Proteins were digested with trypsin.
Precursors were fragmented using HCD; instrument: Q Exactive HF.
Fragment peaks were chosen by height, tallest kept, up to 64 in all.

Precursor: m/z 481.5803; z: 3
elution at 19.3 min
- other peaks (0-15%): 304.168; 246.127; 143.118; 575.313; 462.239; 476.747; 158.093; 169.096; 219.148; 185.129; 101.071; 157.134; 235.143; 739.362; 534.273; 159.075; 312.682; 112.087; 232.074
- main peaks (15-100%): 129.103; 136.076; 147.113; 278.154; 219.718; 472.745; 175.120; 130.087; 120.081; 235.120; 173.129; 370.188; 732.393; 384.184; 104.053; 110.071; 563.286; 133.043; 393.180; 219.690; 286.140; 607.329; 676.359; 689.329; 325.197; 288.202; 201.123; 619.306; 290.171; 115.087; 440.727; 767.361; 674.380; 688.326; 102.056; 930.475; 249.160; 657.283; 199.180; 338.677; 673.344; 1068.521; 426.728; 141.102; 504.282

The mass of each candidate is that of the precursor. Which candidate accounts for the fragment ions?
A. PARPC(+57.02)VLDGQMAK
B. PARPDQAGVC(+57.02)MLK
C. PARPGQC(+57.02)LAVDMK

C (PARPGQC(+57.02)LAVDMK). Totals of matched b and y ions: 5 for A, 4 for B and 12 for C.

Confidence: confident, 99%
Fragment ions: 101.071 is Q immonium, 104.053 is M immonium, 112.087 is R-NH3 immonium, 129.103 is y1-H2O, 130.087 is y1-NH3, 133.043 is C(cam) immonium, 141.102 is a2, 147.113 is y1, 169.096 is b2, 278.154 is y2, 286.140 is internal AVD, 304.168 is b6 2+, 325.197 is b3, 384.184 is b7 2+, 393.180 is y3, 440.727 is b8 2+, 462.239 is b5-NH3, 563.286 is y5, 607.329 is b6, 673.344 is y12 2+, 739.362 is a7, 767.361 is b7